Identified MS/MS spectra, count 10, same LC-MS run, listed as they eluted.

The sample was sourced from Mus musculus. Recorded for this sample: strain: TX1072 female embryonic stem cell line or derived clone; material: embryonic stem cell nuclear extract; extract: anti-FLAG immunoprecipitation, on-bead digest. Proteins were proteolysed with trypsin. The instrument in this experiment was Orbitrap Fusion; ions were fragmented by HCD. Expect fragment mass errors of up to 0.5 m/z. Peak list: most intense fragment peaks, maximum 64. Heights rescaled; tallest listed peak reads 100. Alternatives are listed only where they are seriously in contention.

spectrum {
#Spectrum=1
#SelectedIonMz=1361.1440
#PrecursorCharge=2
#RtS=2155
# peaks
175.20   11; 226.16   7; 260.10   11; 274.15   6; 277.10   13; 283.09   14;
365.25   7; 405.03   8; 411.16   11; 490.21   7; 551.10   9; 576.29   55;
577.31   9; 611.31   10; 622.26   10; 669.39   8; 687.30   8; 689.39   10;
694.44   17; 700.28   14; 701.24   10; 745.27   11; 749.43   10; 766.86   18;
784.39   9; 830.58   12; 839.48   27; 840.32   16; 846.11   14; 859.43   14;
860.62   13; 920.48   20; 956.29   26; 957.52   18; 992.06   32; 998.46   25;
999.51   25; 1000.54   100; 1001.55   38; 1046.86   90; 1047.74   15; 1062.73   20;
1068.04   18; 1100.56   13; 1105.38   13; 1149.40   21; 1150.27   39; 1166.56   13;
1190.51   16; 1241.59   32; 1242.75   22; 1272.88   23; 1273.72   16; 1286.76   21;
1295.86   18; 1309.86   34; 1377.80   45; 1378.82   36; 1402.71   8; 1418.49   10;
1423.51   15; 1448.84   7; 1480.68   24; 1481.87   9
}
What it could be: {"AGGPKPCSEEPSTPPPVAVGTGEPGGSMK": "90%"}
Matched intensity: 24%
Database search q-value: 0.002
Taxon: Mus musculus
Residues the ladder does not order: A1-P4, P6-C7, S8-E10, P11-T13, P16-V19, G20-E23, P24-G26, S27-K29
Assigned peaks:
260.10 y2-H2O
283.09 b4
365.25 y3
411.16 b5
490.21 b6-H2O
576.29 y6
577.31 y6 iso1
611.31 b7
687.30 y7-H2O
745.27 y8-NH3
920.48 y10
956.29 b10
1241.59 b13
1242.75 b13 iso1
1286.76 y14
1480.68 y16
1481.87 y16 iso1

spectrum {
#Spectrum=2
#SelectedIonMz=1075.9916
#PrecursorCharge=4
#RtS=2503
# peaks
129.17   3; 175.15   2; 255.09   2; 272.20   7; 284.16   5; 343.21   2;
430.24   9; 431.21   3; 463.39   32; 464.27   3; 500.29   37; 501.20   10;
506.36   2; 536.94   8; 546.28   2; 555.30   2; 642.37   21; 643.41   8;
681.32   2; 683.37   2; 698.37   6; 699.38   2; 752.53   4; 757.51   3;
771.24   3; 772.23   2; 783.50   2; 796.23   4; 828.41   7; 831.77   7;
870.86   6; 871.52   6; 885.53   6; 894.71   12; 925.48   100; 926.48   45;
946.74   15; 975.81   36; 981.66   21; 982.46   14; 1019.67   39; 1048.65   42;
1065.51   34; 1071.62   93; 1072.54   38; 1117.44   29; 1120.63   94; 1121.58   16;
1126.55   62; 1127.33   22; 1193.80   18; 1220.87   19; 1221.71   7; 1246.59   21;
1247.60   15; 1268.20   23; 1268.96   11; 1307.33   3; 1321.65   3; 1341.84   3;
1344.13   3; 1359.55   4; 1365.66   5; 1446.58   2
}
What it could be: {"RDLDPTPADQYSGPSEHRTFDHSASSSLSSFPGEPDSAPR": "99%"}
Matched intensity: 58%
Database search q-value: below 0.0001
Taxon: Mus musculus
Residues the ladder does not order: R1-D4, P5-T6, P7-Q10, Y11-P14, S15-D21, H22-A24, S25-L28, G33-E34, P35-D36, A38-P39
Assigned peaks:
129.17 a1
175.15 y1
343.21 y3
430.24 y4
431.21 y4 iso1
463.39 y9 2+
500.29 b4
501.20 b4 iso1
536.94 y10 2+
555.30 b10 2+
642.37 y6
643.41 y6 iso1
681.32 b6-NH3
698.37 b6
699.38 b6 iso1
757.51 b14 2+
828.41 y8
894.71 b24 3+
925.48 y9
926.48 y9 iso1
946.74 b26-H2O 3+ or b26-NH3 3+
1071.62 precursor-H2O 4+
1072.54 y10
1126.55 b31 3+
1193.80 b21 2+
1220.87 b34 3+
1246.59 y12
1247.60 y12 iso1
1268.20 y36 3+

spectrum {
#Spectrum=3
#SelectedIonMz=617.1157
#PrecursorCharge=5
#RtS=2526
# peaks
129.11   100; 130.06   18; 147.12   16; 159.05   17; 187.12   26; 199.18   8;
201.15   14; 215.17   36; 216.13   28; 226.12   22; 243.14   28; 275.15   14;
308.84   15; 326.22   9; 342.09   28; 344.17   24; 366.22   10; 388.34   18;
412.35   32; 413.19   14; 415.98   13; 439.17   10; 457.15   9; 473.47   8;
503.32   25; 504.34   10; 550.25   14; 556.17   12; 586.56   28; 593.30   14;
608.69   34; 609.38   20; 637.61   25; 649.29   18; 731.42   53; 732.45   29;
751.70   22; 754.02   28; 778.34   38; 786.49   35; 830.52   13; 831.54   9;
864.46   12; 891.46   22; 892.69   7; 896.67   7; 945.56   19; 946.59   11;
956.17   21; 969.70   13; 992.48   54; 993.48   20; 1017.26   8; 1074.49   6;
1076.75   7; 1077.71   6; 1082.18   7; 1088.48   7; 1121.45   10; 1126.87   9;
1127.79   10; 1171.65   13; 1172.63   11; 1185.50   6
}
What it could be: {"TSAQLDKSPGLSQATVVTAAGDACPPQGVSPK": "90%"}
Matched intensity: 23%
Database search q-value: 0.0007
Taxon: Mus musculus
Residues the ladder does not order: T1-Q4, L5-S12, Q13-T18, A19-P31
Assigned peaks:
129.11 y1-H2O
147.12 y1
226.12 y2-H2O
388.34 b4
412.35 y4-H2O
593.30 b12 2+
649.29 y14 2+
992.48 y21 2+ or b21 2+
1076.75 b23-H2O 2+

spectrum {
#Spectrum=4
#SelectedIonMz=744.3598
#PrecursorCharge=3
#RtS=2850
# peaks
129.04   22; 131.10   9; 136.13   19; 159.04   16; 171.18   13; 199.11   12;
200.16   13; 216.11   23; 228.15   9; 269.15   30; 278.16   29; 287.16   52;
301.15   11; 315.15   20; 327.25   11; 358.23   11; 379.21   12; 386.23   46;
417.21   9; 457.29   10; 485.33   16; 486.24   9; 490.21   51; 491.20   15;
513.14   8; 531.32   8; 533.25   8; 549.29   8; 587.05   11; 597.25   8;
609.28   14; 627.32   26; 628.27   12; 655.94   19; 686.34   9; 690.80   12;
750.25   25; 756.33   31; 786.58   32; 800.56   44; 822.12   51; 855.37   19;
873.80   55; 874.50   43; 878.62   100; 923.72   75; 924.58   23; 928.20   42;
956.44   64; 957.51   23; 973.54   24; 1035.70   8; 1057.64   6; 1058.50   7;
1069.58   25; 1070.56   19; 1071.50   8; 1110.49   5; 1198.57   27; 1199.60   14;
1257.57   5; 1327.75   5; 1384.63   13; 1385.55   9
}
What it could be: {"ASQVVFTNGEEITVEHPDMK": "99%"}
Matched intensity: 57%
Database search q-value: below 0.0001
Taxon: Mus musculus
Residues the ladder does not order: A1-S2, P17-D18, M19-K20
Assigned peaks:
129.04 y1-H2O
131.10 a2
159.04 b2
269.15 b3-H2O
278.16 y2
287.16 b3
358.23 a4
386.23 b4
457.29 a5
485.33 b5
490.21 y4
491.20 y4 iso1
609.28 y5-H2O
627.32 y5
628.27 y5 iso1
750.25 y13 2+
756.33 y6
800.56 y14 2+
855.37 y7
873.80 y15 2+
923.72 y16 2+
956.44 y8
957.51 y8 iso1
1069.58 y9
1070.56 y9 iso1
1198.57 y10
1199.60 y10 iso1
1257.57 b12-H2O
1327.75 y11
1384.63 y12
1385.55 y12 iso1

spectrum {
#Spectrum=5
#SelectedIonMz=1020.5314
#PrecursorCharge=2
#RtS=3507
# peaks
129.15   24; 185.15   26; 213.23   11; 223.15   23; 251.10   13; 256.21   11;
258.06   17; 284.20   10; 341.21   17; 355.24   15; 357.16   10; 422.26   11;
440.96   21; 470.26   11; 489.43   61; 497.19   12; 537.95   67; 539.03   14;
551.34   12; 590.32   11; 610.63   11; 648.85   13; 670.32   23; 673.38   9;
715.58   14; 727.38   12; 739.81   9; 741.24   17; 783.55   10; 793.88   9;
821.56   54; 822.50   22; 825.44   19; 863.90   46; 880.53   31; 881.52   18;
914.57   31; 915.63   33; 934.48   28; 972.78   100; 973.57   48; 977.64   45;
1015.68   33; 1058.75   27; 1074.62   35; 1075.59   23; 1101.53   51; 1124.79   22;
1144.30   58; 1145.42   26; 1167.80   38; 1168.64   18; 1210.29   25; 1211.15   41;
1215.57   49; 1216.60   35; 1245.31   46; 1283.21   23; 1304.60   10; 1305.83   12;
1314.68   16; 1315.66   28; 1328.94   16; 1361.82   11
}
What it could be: {"LVQEGAQVAAMDLYEFKK": "90%"}
Matched intensity: 21%
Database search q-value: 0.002
Residues the ladder does not order: L1-V2, G5-Q7, A10-Y14, F16-K18
Assigned peaks:
129.15 y1-H2O
185.15 a2
213.23 b2
341.21 b3
422.26 y3
470.26 b4
551.34 y4
825.44 b8
914.57 y16 2+
1144.30 y9
1145.42 y9 iso1
1215.57 y10
1216.60 y10 iso1
1314.68 y11

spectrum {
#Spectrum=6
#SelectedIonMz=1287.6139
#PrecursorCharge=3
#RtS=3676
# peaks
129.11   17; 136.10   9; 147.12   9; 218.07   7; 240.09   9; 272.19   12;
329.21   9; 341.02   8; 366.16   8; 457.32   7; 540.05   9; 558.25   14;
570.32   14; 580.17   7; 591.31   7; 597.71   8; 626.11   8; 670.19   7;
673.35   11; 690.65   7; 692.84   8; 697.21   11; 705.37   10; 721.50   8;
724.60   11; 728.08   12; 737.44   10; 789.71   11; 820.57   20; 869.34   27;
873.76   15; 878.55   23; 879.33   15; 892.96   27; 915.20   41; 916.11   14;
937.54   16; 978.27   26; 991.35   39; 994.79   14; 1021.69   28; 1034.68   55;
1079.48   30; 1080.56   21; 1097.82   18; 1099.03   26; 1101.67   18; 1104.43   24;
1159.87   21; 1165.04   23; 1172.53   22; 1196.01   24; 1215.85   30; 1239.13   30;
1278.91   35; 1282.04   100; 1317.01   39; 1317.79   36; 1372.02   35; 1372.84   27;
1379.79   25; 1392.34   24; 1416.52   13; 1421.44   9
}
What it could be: {"KEAGGDFGSETPALSSSGDSPVNSLSTTEDTYRVSLAK": "90%"}
Matched intensity: 28%
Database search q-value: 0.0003
Taxon: Mus musculus
Residues the ladder does not order: K1-A3, G4-D6, G8-E10, P12-S15, S16-D19, P21-V22, N23-L25, S26-T28, E29-D30, T31-Y32, R33-L36
Assigned peaks:
129.11 y1-H2O
136.10 immonium Y
147.12 y1
218.07 y2
240.09 b2-H2O
329.21 b3
558.25 b6
591.31 y10 2+
673.35 y6
705.37 b7
724.60 b15 2+
892.96 y16 2+
937.54 y8
978.27 b10
991.35 y18 2+
1034.68 y19 2+
1079.48 b11
1080.56 b11 iso1
1196.01 b25 2+

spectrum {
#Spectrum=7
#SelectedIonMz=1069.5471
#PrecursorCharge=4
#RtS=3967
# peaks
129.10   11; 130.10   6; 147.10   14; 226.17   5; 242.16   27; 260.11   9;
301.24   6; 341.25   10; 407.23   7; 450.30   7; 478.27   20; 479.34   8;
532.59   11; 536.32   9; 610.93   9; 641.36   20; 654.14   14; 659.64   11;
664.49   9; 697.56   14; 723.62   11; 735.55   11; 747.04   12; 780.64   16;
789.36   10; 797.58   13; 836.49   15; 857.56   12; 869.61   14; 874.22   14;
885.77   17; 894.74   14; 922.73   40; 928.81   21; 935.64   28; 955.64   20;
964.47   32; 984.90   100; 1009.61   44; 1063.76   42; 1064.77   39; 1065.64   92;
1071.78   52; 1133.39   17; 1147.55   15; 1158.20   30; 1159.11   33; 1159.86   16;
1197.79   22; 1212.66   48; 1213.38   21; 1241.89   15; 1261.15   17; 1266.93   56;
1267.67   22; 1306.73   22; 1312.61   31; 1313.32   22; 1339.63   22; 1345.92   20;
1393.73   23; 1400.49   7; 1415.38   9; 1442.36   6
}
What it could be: {"IQVHYYEDGNVQLVSHKDIQDSLTVSNEVQTAKEFIK": "99%"}
Matched intensity: 49%
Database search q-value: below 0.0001
Taxon: Mus musculus
Residues the ladder does not order: I1-Q2, E7-Q12, V14-K17, D18-D21, S22-L23, N27-E28
Assigned peaks:
129.10 y1-H2O
147.10 y1
242.16 b2
260.11 y2
341.25 b3
407.23 y3
450.30 a4
478.27 b4
479.34 b4 iso1
532.59 y9 2+
536.32 y4
641.36 b5
654.14 y11 2+
664.49 y5
697.56 y12 2+
735.55 y6
747.04 y13 2+ or b19 3+
780.64 b13 2+
797.58 y14 2+
836.49 y7
928.81 b24 3+
964.47 y8
1063.76 b18 2+ or y9
1071.78 b28 3+
1133.39 y20 2+
1147.55 b30 3+
1158.20 y31 3+
1212.66 y32 3+
1241.89 b21 2+
1266.93 y33 3+
1306.73 y11
1312.61 y34 3+
1393.73 y12
1415.38 y25 2+

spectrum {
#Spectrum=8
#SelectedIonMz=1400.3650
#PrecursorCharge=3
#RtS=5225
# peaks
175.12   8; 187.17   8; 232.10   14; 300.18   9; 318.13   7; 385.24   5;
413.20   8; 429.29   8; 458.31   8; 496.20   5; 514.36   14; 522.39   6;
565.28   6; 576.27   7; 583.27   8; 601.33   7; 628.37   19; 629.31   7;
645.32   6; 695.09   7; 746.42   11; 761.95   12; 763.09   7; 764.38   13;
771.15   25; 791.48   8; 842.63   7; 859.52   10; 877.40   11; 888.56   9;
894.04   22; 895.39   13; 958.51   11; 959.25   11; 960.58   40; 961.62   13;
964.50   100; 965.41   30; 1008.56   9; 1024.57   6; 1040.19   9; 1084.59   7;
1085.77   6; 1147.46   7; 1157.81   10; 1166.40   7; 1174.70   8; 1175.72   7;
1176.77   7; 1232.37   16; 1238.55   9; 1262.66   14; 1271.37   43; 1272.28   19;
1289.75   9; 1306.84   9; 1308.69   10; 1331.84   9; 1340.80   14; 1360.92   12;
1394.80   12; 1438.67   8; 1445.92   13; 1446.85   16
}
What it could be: {"ESTLTSYIILQTEEKPSSLSTDGQDADDTLPSSIFGPKK": "90%"}
Matched intensity: 31%
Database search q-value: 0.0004
Taxon: Mus musculus
Residues the ladder does not order: E1-T3, L4-I8, L10-E13, E14-L19, S20-D22, G23-D27, T29-L30, P31-I34, G36-K39
Assigned peaks:
300.18 b3-H2O
318.13 b3
413.20 b4-H2O
429.29 y4
514.36 b5-H2O
576.27 y5
601.33 b6-H2O
645.32 y12 2+
764.38 b7-H2O
877.40 b8-H2O
888.56 y17 2+
895.39 b8
960.58 y9
961.62 y9 iso1
1008.56 b9
1040.19 y20 2+
1174.70 y11
1175.72 y11 iso1
1232.37 y24 2+ or b23-H2O 2+
1289.75 y12
1360.92 y26 2+
1446.85 b27-H2O 2+

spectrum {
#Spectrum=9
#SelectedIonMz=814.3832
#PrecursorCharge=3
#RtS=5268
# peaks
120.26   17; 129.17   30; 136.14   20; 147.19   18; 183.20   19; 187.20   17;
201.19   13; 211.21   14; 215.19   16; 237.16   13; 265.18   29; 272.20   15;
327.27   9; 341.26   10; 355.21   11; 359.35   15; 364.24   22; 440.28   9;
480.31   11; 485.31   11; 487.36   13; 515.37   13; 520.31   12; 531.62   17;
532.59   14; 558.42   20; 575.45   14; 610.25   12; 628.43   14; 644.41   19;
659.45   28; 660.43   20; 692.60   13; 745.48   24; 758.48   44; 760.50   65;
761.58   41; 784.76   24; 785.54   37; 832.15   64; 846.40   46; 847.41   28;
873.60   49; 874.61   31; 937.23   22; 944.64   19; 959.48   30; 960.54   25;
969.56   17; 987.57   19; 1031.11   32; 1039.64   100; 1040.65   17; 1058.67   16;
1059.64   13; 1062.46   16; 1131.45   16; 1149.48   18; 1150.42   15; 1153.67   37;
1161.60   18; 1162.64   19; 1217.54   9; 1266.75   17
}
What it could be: {"KTDDDAEAICSMCNALTTAQIVK": "99%"}
Matched intensity: 42%
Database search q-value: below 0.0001
Taxon: Mus musculus
Residues the ladder does not order: K1-A8, I21-V22
Assigned peaks:
129.17 y1-H2O
147.19 y1
327.27 b3-H2O
341.26 y3-H2O
359.35 y3
480.31 b9 2+
487.36 y4
558.42 y5
575.45 b11 2+
659.45 y6
692.60 b13 2+
760.50 y7
761.58 y7 iso1
784.76 b15 2+
846.40 b8
847.41 b8 iso1
873.60 y8
874.61 y8 iso1
944.64 y9
959.48 b9
1058.67 y10
1059.64 y10 iso1
1062.46 b10
1149.48 b11
1150.42 b11 iso1
1161.60 y11

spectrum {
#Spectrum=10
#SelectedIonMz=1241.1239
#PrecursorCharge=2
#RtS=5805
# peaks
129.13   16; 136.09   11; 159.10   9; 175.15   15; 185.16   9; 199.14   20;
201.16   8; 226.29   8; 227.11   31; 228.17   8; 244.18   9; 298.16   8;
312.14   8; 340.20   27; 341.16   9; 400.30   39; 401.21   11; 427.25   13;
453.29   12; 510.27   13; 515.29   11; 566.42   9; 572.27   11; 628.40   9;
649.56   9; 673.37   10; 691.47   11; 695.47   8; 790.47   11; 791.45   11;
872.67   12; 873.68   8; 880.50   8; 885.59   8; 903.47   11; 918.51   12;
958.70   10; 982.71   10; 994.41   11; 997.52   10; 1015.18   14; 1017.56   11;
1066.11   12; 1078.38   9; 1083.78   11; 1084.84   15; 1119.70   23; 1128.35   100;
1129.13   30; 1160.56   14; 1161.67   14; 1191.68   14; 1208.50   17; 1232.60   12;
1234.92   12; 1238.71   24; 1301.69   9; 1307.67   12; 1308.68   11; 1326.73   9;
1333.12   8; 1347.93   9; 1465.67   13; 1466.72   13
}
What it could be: {"IIPEISTYVGTFLEGCQDDPKR": "90%"}
Matched intensity: 40%
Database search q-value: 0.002
Taxon: Mus musculus
Residues the ladder does not order: P3-E4, S6-V9, G10-T11, L13-E14, G15-D18, P20-K21
Assigned peaks:
136.09 immonium Y
175.15 y1
199.14 a2
227.11 b2
400.30 y3
401.21 y3 iso1
453.29 b4
515.29 y4
566.42 b5
918.51 y8
958.70 y17 2+
1015.18 y18 2+
1128.35 y20 2+
1160.56 y10
1307.67 y11
1308.68 y11 iso1
1465.67 y13
1466.72 y13 iso1